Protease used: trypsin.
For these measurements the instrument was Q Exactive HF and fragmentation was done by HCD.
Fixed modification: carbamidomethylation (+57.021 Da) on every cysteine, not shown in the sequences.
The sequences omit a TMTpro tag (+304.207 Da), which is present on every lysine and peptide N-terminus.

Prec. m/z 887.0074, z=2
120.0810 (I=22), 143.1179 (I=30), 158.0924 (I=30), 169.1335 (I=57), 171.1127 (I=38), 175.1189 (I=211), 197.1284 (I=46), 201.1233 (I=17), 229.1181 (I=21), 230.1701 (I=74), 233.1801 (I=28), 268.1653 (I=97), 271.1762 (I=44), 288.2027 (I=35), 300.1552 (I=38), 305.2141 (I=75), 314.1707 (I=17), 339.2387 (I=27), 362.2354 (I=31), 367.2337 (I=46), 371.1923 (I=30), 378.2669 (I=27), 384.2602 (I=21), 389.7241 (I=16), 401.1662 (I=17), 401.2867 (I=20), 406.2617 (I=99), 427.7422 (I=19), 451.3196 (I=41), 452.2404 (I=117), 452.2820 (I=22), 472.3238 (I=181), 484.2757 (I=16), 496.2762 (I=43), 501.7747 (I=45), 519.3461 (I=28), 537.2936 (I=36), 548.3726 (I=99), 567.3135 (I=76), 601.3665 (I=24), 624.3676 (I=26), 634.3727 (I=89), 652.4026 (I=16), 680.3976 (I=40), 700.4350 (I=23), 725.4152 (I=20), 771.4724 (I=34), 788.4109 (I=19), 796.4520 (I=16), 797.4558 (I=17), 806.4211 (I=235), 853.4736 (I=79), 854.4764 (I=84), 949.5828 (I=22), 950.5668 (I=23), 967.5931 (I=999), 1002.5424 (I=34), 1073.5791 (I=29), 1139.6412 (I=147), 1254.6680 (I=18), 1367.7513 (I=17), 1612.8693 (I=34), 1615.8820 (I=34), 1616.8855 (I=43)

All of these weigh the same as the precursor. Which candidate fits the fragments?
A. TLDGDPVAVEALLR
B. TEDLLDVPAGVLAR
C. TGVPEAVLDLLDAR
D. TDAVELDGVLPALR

Choice A, TLDGDPVAVEALLR. b and y ion matches: 17 for A, 3 for B, 3 for C and 4 for D.

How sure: 99%
Ion assignments:
y1 +R 175.1189
y2 +L 288.2027
y3 +L 401.2867
y4 +A 472.3238
y5 +E 601.3665
y6 +V 700.4350
y7 +A 771.4724
y9 +PV 967.5931
y11 +GD 1139.6412
y12 +D 1254.6680
y13 +L 1367.7513
b1 +T 406.2617
b2 +L 519.3461
b3 +D 634.3727
b5 +GD 806.4211
b7 +PV 1002.5424
b8 +A 1073.5791
y1-NH3 158.0924
y2-NH3 271.1762
y3-NH3 384.2602
y9-H2O 949.5828
y9-NH3 950.5668
b5-H2O 788.4109
a1 378.2669
int VA-CO 143.1179
int PV-CO 169.1335
int VA 171.1127
int PV 197.1284
int LD-CO 201.1233
int LD 229.1181
int PVA 268.1653
int AVE 300.1552
int EAL 314.1707
int PVAV 367.2337
int AVEA 371.1923
int LDGD 401.1662
int PVAVE 496.2762
int PVAVEA 567.3135
cleaved tag 305.2141